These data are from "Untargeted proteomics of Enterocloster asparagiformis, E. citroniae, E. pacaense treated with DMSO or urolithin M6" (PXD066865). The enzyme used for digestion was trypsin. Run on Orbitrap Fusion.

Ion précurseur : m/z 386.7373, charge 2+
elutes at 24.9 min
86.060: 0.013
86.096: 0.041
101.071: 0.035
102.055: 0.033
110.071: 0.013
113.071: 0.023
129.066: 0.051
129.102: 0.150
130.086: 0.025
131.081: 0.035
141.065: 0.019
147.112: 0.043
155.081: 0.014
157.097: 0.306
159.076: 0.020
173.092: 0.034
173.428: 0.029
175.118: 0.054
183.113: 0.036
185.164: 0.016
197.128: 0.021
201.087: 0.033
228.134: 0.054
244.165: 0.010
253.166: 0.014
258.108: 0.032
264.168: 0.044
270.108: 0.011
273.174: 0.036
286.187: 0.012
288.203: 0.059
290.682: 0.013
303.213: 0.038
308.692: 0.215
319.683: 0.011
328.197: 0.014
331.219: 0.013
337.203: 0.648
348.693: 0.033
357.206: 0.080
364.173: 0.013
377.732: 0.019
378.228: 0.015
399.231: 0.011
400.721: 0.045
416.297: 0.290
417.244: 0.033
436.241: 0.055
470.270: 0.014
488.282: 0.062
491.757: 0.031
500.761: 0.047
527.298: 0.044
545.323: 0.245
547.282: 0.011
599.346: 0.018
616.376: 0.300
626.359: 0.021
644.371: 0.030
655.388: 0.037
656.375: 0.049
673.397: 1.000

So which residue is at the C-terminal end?
K = lysine.

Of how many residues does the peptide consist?
7 residues long.

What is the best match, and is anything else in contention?
VGAELRK
Reliability: 98%
Alternative assignments: none close

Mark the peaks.
imm. L/I: 86.096
int GA-CO: 101.071
imm. E: 102.055
int GA: 129.066
a2: 129.102
y1-NH3: 130.086
y1: 147.112
b2: 157.097
int AE-CO: 173.092
int AE: 201.087
b3: 228.134
int GAE: 258.108
y4-H2O++: 264.168
y4++: 273.174
y2-NH3: 286.187
y2: 303.213
y5++: 308.692
y6-H2O++: 328.197
y6++: 337.203
p-H2O++: 377.732
p-NH3++: 378.228
int ELR: 399.231
y3: 416.297
int AELR: 470.270
y5-NH3: 599.346
y5: 616.376
b6: 626.359
y6-H2O: 655.388
y6-NH3: 656.375
y6: 673.397

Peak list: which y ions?
y1, y2, y3, y4, y5 and y6.